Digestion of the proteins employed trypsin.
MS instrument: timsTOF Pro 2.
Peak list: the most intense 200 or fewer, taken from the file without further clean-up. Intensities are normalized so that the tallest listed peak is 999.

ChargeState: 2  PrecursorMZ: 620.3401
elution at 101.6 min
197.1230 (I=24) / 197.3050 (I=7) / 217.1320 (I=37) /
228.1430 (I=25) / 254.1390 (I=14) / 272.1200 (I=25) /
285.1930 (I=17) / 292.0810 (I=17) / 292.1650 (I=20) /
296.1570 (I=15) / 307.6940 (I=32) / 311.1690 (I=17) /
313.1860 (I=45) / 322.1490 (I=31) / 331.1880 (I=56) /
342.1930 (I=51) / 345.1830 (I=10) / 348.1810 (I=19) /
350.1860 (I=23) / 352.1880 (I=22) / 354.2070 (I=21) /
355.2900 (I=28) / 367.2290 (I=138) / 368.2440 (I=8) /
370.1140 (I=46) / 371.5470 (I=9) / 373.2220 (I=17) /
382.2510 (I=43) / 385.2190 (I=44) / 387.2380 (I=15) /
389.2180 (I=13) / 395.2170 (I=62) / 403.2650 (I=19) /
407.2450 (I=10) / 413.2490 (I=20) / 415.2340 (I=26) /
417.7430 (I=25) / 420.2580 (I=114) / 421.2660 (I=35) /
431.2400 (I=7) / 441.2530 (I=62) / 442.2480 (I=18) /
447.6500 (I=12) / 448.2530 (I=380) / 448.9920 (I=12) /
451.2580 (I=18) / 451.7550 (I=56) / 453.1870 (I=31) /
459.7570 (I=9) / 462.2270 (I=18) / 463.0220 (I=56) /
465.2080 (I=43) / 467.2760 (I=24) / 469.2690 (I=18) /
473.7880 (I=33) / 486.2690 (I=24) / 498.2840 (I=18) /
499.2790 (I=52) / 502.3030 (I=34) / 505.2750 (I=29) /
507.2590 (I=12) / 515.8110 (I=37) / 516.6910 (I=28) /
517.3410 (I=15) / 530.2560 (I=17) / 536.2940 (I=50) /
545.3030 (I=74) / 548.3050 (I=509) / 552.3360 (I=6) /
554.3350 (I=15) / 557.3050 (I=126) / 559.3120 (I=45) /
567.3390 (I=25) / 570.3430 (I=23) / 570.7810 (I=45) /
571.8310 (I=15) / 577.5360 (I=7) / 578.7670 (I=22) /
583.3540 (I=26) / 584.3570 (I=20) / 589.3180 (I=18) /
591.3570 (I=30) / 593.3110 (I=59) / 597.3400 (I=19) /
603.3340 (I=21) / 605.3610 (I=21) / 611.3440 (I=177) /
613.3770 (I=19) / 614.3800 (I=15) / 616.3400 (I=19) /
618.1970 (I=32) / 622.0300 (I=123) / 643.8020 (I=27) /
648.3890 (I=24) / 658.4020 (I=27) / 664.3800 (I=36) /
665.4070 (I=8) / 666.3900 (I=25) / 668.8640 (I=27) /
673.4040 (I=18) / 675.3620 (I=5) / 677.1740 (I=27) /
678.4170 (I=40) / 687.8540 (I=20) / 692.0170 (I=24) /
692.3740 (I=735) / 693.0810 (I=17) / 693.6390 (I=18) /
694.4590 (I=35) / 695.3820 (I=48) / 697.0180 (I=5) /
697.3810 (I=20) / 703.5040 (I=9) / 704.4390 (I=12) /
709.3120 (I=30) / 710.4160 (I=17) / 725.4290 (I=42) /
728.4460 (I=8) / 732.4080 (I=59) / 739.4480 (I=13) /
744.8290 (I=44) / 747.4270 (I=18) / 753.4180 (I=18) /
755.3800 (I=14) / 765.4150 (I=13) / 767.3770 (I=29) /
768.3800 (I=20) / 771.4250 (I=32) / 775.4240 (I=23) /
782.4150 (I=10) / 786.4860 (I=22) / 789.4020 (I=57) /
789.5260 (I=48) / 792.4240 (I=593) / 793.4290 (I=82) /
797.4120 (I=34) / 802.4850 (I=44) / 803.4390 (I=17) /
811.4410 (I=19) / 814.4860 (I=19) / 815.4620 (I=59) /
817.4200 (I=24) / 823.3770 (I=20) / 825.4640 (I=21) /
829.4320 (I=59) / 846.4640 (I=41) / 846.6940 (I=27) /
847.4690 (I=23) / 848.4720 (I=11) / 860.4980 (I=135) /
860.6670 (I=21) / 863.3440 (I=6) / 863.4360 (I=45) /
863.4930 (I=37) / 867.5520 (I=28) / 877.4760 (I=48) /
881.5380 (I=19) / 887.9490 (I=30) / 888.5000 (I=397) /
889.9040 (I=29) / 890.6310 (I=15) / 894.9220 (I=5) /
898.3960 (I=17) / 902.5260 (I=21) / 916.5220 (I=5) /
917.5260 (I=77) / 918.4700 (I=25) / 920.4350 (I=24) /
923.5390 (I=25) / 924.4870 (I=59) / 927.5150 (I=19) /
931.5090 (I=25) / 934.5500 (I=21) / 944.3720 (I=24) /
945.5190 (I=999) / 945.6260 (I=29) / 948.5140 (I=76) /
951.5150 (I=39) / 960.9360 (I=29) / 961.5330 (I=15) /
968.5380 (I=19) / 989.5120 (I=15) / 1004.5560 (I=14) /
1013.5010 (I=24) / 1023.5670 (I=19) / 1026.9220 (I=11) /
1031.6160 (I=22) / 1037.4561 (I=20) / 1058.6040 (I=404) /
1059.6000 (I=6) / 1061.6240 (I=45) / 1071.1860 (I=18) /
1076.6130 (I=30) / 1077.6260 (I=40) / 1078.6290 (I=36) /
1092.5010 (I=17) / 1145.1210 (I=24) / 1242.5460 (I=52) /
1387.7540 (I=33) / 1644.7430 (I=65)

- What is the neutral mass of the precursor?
  Neutral mass = 2 × (m/z − 1.00728) = 1238.666 Da.

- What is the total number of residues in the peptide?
  The peptide is 11 residues long.

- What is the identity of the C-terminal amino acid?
  Tyrosine, i.e. Y.

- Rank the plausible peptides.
  1) YKGVPFPVGLY (99%)

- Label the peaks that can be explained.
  {"352.1880": "y3+", "451.2580": "y4+", "548.3050": "y5+", "695.3820": "y6+", "792.4240": "y7+", "948.5140": "y9+", "1076.6130": "y10+", "292.1650": "b2+", "448.2530": "b4+", "545.3030": "b5+", "692.3740": "b6+", "395.2170": "b7++", "888.5000": "b8+", "945.5190": "b9+", "1058.6040": "b10+", "771.4250": "b7-H2O+", "927.5150": "b9-H2O+", "420.2580": "a4+", "664.3800": "a6+", "860.4980": "a8+", "917.5260": "a9+", "611.3440": "p-H2O++", "285.1930": "KGV internal", "793.4290": "y7+ M+1", "1059.6000": "b10+ M+1", "1077.6260": "y10+ M+1", "1078.6290": "y10+ M+2"}